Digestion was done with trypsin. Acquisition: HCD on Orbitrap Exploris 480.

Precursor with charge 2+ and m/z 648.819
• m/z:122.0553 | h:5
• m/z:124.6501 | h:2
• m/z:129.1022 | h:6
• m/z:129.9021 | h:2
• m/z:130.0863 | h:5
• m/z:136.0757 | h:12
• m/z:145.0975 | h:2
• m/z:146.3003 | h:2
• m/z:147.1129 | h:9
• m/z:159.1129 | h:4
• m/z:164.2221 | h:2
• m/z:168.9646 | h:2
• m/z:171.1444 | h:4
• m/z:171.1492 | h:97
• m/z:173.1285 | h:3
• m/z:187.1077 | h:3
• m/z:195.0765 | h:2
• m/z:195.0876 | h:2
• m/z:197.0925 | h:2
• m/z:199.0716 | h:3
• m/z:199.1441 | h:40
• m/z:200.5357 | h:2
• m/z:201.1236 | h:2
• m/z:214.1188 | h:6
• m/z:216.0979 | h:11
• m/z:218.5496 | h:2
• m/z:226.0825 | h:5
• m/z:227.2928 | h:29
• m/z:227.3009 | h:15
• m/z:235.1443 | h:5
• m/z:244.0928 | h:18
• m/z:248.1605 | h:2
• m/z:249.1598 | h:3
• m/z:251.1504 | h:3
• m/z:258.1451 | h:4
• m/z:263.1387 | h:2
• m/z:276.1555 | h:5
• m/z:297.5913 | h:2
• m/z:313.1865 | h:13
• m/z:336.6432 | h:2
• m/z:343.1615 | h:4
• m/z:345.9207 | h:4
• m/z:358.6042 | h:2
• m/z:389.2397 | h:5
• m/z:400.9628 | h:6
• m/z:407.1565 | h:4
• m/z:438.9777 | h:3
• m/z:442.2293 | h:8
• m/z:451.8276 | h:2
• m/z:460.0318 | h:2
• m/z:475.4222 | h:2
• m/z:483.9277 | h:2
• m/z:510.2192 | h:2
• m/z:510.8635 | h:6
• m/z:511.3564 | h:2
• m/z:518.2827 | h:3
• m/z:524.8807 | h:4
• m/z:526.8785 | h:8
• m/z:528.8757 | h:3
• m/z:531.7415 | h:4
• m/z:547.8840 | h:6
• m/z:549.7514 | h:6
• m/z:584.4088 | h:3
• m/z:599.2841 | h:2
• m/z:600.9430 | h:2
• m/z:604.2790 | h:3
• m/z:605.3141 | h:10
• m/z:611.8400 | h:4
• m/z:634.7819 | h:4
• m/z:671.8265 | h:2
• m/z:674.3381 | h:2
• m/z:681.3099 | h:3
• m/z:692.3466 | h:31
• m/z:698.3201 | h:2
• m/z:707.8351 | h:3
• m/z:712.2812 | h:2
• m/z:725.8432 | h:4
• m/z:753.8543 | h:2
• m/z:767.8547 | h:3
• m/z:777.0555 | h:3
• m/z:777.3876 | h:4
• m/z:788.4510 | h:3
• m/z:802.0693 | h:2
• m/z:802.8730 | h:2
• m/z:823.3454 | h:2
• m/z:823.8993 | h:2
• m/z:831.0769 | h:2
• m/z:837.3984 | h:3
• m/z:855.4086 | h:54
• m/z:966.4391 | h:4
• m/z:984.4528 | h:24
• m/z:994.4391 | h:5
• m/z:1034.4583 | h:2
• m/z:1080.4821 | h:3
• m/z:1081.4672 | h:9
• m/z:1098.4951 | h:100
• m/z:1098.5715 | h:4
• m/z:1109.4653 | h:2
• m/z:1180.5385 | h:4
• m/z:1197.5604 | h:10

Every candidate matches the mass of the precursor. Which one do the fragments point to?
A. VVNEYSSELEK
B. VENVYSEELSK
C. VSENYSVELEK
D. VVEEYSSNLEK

Select A (VVNEYSSELEK). Matched b and y ions by option: 15 for A, 8 for B, 7 for C and 8 for D.

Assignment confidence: 99%
Peak assignments: 147.1129 = y1, 276.1555 = y2, 389.2397 = y3, 518.2827 = y4, 605.3141 = y5, 692.3466 = y6, 855.4086 = y7, 984.4528 = y8, 1098.4951 = y9, 549.7514 = y9^2, 1197.5604 = y10, 599.2841 = y10^2, 199.1441 = b2, 313.1865 = b3, 442.2293 = b4, 129.1022 = y1-H2O, 130.0863 = y1-NH3, 258.1451 = y2-H2O, 674.3381 = y6-H2O, 837.3984 = y7-H2O, 966.4391 = y8-H2O, 1080.4821 = y9-H2O, 1081.4672 = y9-NH3, 1180.5385 = y10-NH3, 171.1492 = a2, 214.1188 = int(VN), 216.0979 = int(NE-CO), 226.0825 = int(NE-H2O), 244.0928 = int(NE), 343.1615 = int(VNE), 407.1565 = int(NEY), 136.0757 = Y immonium